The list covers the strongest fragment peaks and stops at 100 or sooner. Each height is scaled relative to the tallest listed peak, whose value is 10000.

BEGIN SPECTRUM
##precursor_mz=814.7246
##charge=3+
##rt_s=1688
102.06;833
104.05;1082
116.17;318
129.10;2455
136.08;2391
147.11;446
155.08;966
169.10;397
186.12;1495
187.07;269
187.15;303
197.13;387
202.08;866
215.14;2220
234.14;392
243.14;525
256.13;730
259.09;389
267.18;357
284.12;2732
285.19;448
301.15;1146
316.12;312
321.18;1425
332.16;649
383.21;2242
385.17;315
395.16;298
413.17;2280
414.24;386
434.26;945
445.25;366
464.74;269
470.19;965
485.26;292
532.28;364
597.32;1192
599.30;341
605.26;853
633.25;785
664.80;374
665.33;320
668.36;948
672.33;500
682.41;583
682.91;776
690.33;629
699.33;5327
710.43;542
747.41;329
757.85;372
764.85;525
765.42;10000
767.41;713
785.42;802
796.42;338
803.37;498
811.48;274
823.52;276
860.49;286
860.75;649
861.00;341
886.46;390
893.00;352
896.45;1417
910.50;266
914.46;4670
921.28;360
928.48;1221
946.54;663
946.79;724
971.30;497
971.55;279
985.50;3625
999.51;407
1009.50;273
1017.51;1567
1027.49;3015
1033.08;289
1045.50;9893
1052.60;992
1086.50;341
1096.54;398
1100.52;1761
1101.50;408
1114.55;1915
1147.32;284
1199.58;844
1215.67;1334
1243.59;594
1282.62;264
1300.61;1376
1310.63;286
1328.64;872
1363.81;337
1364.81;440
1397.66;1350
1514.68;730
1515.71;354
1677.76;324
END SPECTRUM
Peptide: EISGRLEEMPGEEGYPAYLSSK (0.98)
Mods: none; Molecular formula: C106H164N26O38S; Intensity explained: 76%; Bond coverage: 16 of 21; Protein: A-type ATP synthase subunit A (atpA, Q6LYE7); Location: 340-361; Protein's organism: Methanococcus maripaludis; Precursor neutral mass: 2441.152 Da; Stretches of unproven order: E1-I2, S3-E7
Peak assignments: a1+ at 102.06 | imm M at 104.05 | y1-H2O+ at 129.10 | imm Y at 136.08 | y1+ at 147.11 | int(PG) at 155.08 | int(PA) at 169.10 | int(GE) at 187.07 | a2+ at 215.14 | y2+ at 234.14 | b2+ at 243.14 | int(EE) at 259.09 | int(PGE) at 284.12 | int(GEE) at 316.12 | y3+ at 321.18 | int(YPA) at 332.16 | y7++ at 383.21 | int(PGEE) at 413.17 | y4+ at 434.26 | y8++ at 464.74 | int(PGEEG) at 470.19 | int(PAYLS) at 532.28 | y5+ at 597.32 | int(PGEEGY) at 633.25 | y6+ at 668.36 | y13-H2O++ at 690.33 | y13++ at 699.33 | b14++ at 757.85 | y14++ at 764.85 | y7+ at 765.42 | b7-H2O+ at 767.41 | b7+ at 785.42 | a8+ at 886.46 | b8-H2O+ at 896.45 | b8+ at 914.46 | y8+ at 928.48 | y9+ at 985.50 | a9+ at 1017.51 | b9-H2O+ at 1027.49 | b9+ at 1045.50 | y10-H2O+ at 1096.54 | y20++ at 1100.52 | y10+ at 1114.55 | b11+ at 1199.58 | y11+ at 1243.59 | y12+ at 1300.61 | y13+ at 1397.66 | b14+ at 1514.68
Looks chimeric with: SNVIYGTTYEILKK (2+, m/z 814.95): b2+ at 202.08 | b3+ at 301.15 | b4+ at 414.24 | y9+ at 1052.60 | y10+ at 1215.67

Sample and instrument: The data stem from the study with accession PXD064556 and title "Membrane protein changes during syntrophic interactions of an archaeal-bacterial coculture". Species listed for the study: Nitratidesulfovibrio vulgaris str. Hildenborough and Methanococcus maripaludis S2. Sample details: treatment: monoculture; material: whole cells; medium: CCMA medium, anaerobic, 37 °C; time: stationary phase. The proteins had been digested by trypsin. MS instrument: Orbitrap Exploris 480 | fragmentation: HCD.